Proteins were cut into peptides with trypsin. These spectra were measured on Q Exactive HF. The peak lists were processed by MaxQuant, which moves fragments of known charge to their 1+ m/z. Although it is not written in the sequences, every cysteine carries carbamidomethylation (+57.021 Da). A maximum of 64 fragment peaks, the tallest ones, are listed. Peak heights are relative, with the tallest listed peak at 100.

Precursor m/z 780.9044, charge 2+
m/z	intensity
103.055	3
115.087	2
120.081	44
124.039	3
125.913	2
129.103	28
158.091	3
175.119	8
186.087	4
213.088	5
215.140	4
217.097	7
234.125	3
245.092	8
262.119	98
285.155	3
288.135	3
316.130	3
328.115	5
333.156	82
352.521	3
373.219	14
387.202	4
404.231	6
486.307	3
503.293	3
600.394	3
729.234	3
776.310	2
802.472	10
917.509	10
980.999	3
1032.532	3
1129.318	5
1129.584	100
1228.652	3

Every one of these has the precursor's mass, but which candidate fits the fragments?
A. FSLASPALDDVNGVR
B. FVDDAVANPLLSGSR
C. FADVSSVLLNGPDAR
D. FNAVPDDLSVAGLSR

Answer: D
Match counts for b and y ions: 1 for A, 1 for B, 1 for C and 9 for D.

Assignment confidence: confident
Annotation: y1 = 175.119 | y5 = 503.293 | y8 = 802.472 | y9 = 917.509 | y10 = 1032.532 | y11 = 1129.584 | y12 = 1228.652 | b2 = 262.119 | b3 = 333.156 | y1-NH3 = 158.091 | b2-NH3 = 245.092 | b3-NH3 = 316.130 | a2 = 234.125 | int. NA = 186.087 | int. PD = 213.088 | int. NAV = 285.155 | int. PDD = 328.115 | imm F = 120.081